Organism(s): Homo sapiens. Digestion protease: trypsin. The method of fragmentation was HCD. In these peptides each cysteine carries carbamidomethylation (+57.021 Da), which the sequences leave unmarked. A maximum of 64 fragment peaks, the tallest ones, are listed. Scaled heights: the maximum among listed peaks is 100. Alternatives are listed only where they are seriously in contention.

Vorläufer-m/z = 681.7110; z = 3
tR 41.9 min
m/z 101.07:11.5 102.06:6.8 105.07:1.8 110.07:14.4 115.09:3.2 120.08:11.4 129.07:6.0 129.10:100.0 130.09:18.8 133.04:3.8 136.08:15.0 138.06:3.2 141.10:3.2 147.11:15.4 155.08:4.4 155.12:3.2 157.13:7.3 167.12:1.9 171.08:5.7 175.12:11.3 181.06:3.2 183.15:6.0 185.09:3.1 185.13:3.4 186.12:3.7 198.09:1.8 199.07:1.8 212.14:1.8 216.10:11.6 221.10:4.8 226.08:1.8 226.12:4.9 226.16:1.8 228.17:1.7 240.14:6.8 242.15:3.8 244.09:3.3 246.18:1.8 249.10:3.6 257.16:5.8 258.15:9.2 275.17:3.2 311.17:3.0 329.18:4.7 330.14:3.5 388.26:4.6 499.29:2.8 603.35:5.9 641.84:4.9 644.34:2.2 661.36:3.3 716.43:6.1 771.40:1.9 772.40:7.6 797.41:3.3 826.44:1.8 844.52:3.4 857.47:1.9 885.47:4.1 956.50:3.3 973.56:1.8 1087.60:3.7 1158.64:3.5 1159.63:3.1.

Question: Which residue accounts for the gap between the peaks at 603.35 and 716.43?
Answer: Delta = 113.08; match: leucine or isoleucine (L/I) (residue mass 113.08).

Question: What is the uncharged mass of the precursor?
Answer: Neutral mass: 2042.111 Da; formula: (m/z − 1.00728) × 3.

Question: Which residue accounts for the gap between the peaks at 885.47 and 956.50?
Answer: The gap comes to 71.03. The residue that fits is alanine (A), residue mass 71.04.

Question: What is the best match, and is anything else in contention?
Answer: KVSQNSQLANEKLSQLQK (99%)

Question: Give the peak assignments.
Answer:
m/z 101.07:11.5 [immonium Q] 102.06:6.8 [immonium E] 105.07:1.8 [?] 110.07:14.4 [?] 115.09:3.2 [?] 120.08:11.4 [?] 129.07:6.0 [?] 129.10:100.0 [y1-H2O] 130.09:18.8 [y1-NH3] 133.04:3.8 [?] 136.08:15.0 [?] 138.06:3.2 [?] 141.10:3.2 [?] 147.11:15.4 [y1] 155.08:4.4 [?] 155.12:3.2 [?] 157.13:7.3 [?] 167.12:1.9 [?] 171.08:5.7 [?] 175.12:11.3 [?] 181.06:3.2 [?] 183.15:6.0 [?] 185.09:3.1 [?] 185.13:3.4 [?] 186.12:3.7 [?] 198.09:1.8 [?] 199.07:1.8 [?] 212.14:1.8 [?] 216.10:11.6 [?] 221.10:4.8 [?] 226.08:1.8 [?] 226.12:4.9 [?] 226.16:1.8 [?] 228.17:1.7 [b2] 240.14:6.8 [?] 242.15:3.8 [?] 244.09:3.3 [?] 246.18:1.8 [?] 249.10:3.6 [?] 257.16:5.8 [y2-H2O] 258.15:9.2 [y2-NH3] 275.17:3.2 [y2] 311.17:3.0 [int. SQL-H2O] 329.18:4.7 [int. SQL] 330.14:3.5 [int. SQN] 388.26:4.6 [y3] 499.29:2.8 [y4-NH3] 603.35:5.9 [y5] 641.84:4.9 [?] 644.34:2.2 [b6] 661.36:3.3 [?] 716.43:6.1 [y6] 771.40:1.9 [?] 772.40:7.6 [b7] 797.41:3.3 [?] 826.44:1.8 [?] 844.52:3.4 [y7] 857.47:1.9 [?] 885.47:4.1 [b8] 956.50:3.3 [b9] 973.56:1.8 [y8] 1087.60:3.7 [y9] 1158.64:3.5 [y10] 1159.63:3.1 [?].

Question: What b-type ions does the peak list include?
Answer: b2, b6, b7, b8 and b9.